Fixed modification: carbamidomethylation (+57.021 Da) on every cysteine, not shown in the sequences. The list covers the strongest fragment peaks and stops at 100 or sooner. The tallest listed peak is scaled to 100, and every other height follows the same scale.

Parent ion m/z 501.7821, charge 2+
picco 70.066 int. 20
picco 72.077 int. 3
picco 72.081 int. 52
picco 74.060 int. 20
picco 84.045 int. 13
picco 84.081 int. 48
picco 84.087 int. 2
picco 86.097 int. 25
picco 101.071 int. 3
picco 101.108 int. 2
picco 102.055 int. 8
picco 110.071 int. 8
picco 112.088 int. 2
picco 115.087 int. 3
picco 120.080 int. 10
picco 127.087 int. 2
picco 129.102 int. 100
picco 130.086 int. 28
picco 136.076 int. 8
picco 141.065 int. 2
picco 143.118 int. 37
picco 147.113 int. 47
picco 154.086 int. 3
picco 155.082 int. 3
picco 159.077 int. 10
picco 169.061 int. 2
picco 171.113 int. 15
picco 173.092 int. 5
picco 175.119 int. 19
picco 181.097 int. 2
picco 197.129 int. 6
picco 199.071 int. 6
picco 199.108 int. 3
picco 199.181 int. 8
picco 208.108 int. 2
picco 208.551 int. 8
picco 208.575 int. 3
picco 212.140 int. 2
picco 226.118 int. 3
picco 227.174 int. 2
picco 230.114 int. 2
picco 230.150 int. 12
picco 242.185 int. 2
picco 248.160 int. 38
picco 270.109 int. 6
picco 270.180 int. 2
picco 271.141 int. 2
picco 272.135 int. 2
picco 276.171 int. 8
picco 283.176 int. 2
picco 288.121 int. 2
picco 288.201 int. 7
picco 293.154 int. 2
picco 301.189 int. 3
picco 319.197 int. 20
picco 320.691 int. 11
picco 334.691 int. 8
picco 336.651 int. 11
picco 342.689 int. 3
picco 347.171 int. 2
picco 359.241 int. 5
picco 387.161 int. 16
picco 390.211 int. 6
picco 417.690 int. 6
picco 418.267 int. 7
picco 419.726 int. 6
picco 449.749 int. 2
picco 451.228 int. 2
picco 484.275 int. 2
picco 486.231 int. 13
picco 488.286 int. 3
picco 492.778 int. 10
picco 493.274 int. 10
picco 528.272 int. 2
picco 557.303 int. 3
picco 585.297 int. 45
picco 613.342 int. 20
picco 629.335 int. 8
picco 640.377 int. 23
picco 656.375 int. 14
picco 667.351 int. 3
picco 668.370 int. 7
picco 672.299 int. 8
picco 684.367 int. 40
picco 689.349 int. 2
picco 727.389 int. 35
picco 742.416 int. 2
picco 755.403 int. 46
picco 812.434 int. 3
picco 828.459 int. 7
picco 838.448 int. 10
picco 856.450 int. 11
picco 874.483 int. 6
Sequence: RDDVVVATK - firm, 99%
Molecular formula: C42H75N13O15 | Error: -0.9 ppm | Explained intensity: 63% | Bonds covered: 7 of 8 | Source protein: Aldo/keto reductase (RAM_46730, A0A9R0P7Y6) | Residues: 71-79
Ions assigned: 147.113 y1+ | 248.160 y2+ | 319.197 y3+ | 418.267 y4+ | 272.135 b2+ | 387.161 b3+ | 486.231 b4+ | 585.297 b5+ | 293.154 b5++ | 684.367 b6+ | 342.689 b6++ | 755.403 b7+ | 856.450 b8+ | 129.102 y1-H2O+ | 130.086 y1-NH3+ | 230.150 y2-H2O+ | 301.189 y3-H2O+ | 838.448 b8-H2O+ | 419.726 b8-H2O++ | 557.303 a5+ | 656.375 a6+ | 828.459 a8+ | 492.778 parent-H2O++ | 493.274 parent-NH3++ | 143.118 internal VA-CO | 155.082 internal AT-H2O | 171.113 internal VA | 173.092 internal AT | 270.180 internal VVA | 72.081 imm V | 74.060 imm T | 84.081 imm K-NH3 | 101.108 imm K | 112.088 imm R-NH3

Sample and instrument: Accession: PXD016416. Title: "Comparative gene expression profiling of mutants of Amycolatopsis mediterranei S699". The sample is from Amycolatopsis mediterranei S699. Recorded for this sample: material: cells. The protease used was trypsin. MS/MS acquired on Q Exactive.